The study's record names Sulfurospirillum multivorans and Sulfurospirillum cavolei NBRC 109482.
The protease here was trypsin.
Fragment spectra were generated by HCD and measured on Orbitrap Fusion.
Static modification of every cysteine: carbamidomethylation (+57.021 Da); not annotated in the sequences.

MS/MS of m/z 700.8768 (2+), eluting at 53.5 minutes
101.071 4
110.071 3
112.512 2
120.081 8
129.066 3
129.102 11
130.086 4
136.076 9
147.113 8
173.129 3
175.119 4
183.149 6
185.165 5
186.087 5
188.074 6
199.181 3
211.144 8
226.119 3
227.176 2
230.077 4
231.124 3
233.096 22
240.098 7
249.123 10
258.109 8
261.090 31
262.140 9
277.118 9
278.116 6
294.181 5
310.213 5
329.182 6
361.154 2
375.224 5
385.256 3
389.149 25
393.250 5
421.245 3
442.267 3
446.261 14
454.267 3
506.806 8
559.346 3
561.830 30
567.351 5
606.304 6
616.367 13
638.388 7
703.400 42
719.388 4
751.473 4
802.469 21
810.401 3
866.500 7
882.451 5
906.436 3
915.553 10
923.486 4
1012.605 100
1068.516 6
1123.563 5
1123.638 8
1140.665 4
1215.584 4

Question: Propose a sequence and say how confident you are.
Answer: MEQPLVSGIALDK
Conf.: secure, 99%

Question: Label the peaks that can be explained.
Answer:
m/z 101.071: Imm-Q
m/z 129.102: y1-H2O
m/z 130.086: y1-NH3
m/z 147.113: y1
m/z 183.149: int(PL-CO)
m/z 211.144: int(PL)
m/z 226.119: int(QP)
m/z 233.096: a2
m/z 240.098: int(EQ-H2O)
m/z 258.109: int(EQ)
m/z 261.090: b2
m/z 262.140: y2
m/z 310.213: int(PLV)
m/z 329.182: int(SGIA)
m/z 361.154: a3
m/z 375.224: y3
m/z 389.149: b3
m/z 446.261: y4
m/z 454.267: int(PLVSG)
m/z 506.806: y10 2+
m/z 559.346: y5
m/z 561.830: y11-H2O 2+
m/z 567.351: int(PLVSGI)
m/z 616.367: y6
m/z 703.400: y7
m/z 802.469: y8
m/z 915.553: y9
m/z 1012.605: y10
m/z 1123.638: y11-NH3
m/z 1140.665: y11

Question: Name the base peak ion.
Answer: m/z 1012.605 corresponds to y10, i.e. the last 10 residues (PLVSGIALDK), charge 1+.